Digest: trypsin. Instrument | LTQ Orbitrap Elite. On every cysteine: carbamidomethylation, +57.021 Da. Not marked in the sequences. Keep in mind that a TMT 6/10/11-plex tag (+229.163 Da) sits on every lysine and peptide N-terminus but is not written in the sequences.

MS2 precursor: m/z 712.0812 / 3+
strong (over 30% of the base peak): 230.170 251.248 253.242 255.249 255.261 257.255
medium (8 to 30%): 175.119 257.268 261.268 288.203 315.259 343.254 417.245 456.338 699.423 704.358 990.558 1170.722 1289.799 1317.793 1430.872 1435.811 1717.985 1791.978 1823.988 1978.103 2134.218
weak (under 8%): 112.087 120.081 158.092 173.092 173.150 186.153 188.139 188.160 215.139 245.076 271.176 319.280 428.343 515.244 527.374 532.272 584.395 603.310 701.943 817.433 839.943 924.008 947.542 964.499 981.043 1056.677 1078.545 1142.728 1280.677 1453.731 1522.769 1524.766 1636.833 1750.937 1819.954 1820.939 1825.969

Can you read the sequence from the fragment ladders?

Precursor: m/z 712.0812; charge: 3+; neutral mass: 2133.222 Da.

y series, reading in from the C-terminus, initial value water plus a proton (19.018):
y1 175.119: +156.101 = R
y2 288.203: +113.084 = L/I
y3 417.245: +129.042 = E
y4 532.272: +115.027 = D
y5 603.310: +71.038 = A
y6 704.358: +101.048 = T
y7 817.433: +113.075 = L/I
y8 964.499: +147.066 = F
y9 1078.545: +114.046 = N
y10 1435.811: +357.266 = K(+229.16)
y? 1791.978: +356.167 = a gap, left open
From the final y ion to the full peptide (MH+): 342.25 = L/I with the terminal +229.16

b ions read from the N-terminal end; the starting point is a proton (1.007):
b1 343.254: +342.247 = L/I with the terminal +229.16
b2 456.338: +113.084 = L/I
b3 527.374: +71.036 = A
b4 584.395: +57.021 = G
b5 699.423: +115.028 = D
b6 1056.677: +357.254 = K(+229.16)
b7 1170.722: +114.045 = N
b8 1317.793: +147.071 = F
b9 1430.872: +113.079 = L/I
b? 1717.985: +287.113 = a gap that could be T + W
Spacing between the final b ion and MH+ minus water: 398.23 = a gap, left open

Peptide: ILAGDKNFITADELR | calculated mass: 2133.220 Da. The mass differences alone cannot distinguish L from I.

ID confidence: very high
Assignments: 112.087 -> R-NH3 immonium; 120.081 -> F immonium; 158.092 -> y1-NH3; 175.119 -> y1; 230.170 -> intact tag; 271.176 -> y2-NH3; 288.203 -> y2; 315.259 -> a1; 343.254 -> b1; 417.245 -> y3; 428.343 -> a2; 456.338 -> b2; 515.244 -> y4-NH3; 527.374 -> b3; 532.272 -> y4; 584.395 -> b4; 603.310 -> y5; 699.423 -> b5; 704.358 -> y6; 817.433 -> y7; 839.943 -> y13++; 924.008 -> b13++; 964.499 -> y8; 1056.677 -> b6; 1078.545 -> y9; 1142.728 -> a7; 1170.722 -> b7; 1289.799 -> a8; 1317.793 -> b8; 1430.872 -> b9; 1435.811 -> y10; 1717.985 -> b12; 1791.978 -> y14; 2134.218 -> p